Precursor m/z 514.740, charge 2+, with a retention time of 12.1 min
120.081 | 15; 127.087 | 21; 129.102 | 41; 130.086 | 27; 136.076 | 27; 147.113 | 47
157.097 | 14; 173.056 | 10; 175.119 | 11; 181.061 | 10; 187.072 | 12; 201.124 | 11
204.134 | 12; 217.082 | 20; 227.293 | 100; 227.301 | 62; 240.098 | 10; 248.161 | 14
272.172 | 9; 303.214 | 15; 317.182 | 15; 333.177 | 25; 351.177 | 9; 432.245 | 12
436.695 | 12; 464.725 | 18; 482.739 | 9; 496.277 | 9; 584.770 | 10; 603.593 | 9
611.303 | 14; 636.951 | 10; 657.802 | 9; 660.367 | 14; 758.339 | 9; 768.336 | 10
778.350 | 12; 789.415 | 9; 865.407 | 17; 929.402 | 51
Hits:
#1 VGNM[Oxidation]DTFTK [0.99]
Mods: oxidation on M4 | Elemental formula: C43H69N11O16S | Backbone bonds with an ion: 7 of 8 | Source protein: Toll-like receptor 2 (TLR2, O60603) | Position in protein: 156-164 | Residues the ladder does not order: T6-F7
Fragment ions: 120.081 -> Imm-F, 129.102 -> a2+, 130.086 -> y1-NH3+, 147.113 -> y1+, 157.097 -> b2+, 248.161 -> y2+, 436.695 -> y7++, 482.739 -> precursor-CH4SO++, 496.277 -> y4+, 611.303 -> y5+, 758.339 -> y6+, 865.407 -> y8-CH4SO+, 929.402 -> y8+

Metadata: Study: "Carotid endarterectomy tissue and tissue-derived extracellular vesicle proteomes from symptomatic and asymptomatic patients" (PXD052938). This one is from Homo sapiens. Carotid endarterectomy specimens from symptomatic and asymptomatic patients were dissected into the maximally diseased plaque zone and adjacent marginal zones. Extracellular vesicles were isolated from each region and profiled by label-free proteomics alongside a subset of intact tissues. The aim is to see how the plaque vesicle proteome differs by symptom status and tissue region. Cleavage enzyme: trypsin. Instrument: Orbitrap Exploris 480, HCD.